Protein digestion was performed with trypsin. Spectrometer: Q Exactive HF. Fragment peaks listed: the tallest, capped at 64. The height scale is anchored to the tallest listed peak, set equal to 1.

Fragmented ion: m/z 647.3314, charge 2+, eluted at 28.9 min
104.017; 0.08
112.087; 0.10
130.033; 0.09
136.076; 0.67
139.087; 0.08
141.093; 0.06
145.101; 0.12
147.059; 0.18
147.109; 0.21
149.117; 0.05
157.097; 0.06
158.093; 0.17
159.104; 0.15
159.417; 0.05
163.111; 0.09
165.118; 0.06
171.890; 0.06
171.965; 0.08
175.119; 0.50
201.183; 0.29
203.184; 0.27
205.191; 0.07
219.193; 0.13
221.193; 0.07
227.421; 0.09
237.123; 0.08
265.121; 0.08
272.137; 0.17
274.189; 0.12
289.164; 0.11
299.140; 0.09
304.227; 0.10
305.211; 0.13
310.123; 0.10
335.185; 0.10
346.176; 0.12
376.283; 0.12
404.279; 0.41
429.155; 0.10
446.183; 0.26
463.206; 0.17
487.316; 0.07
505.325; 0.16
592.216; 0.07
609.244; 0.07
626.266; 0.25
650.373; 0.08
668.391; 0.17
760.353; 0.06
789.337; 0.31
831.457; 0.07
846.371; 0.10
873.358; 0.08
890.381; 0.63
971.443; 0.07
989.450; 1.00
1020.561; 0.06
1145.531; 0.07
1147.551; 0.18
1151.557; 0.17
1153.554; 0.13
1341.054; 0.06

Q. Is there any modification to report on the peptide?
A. Yes. On the peptide: an iTRAQ 8-plex tag on the N-terminus and propionamide on C5.

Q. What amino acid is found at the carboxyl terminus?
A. That is arginine (R).

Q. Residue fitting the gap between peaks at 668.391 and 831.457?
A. Observed 163.066, residue mass 163.063, matched to tyrosine (Y).

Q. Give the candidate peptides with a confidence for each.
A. (+304.21)-VTYYC(+71.04)NR (90%)

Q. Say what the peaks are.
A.
  112.087 imm. R-NH3
  136.076 imm. Y
  158.093 y1-NH3
  175.119 y1
  272.137 y2-NH3
  289.164 y2
  305.211 tag ion
  376.283 a1
  404.279 b1
  446.183 y3-NH3
  463.206 y3
  487.316 b2-H2O
  505.325 b2
  609.244 y4-NH3
  626.266 y4
  650.373 b3-H2O
  668.391 b3
  789.337 y5
  831.457 b4
  873.358 y6-NH3
  890.381 y6

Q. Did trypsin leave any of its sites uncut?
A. It has none.